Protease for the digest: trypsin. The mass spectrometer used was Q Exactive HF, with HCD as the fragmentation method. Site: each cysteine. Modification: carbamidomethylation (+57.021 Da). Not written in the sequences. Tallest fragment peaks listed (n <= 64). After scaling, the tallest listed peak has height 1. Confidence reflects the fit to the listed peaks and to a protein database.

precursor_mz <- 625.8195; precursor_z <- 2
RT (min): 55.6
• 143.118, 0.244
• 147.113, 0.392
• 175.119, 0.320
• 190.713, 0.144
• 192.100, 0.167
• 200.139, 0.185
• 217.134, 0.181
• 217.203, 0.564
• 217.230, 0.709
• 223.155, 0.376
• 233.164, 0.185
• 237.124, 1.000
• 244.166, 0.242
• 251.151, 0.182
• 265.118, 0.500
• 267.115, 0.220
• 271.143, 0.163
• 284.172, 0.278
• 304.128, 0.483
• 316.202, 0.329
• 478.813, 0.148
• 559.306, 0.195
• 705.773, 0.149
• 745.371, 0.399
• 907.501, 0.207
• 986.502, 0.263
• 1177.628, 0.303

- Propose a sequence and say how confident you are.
  1) TYLQWFQHK (almost certain)

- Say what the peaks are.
  147.113 (y1) | 284.172 (y2) | 559.306 (y4) | 745.371 (y5) | 986.502 (y7) | 265.118 (b2) | 237.124 (a2)

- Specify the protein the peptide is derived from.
  IGK protein (IGK, Q05B55), residues 56 to 64; it is shared, with other genes numbering 1.

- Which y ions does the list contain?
  y1, y2, y4, y5 and y7.

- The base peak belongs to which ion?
  Peak m/z 237.124 -> a2: the first 2 residues (TY), charge 1+, minus CO.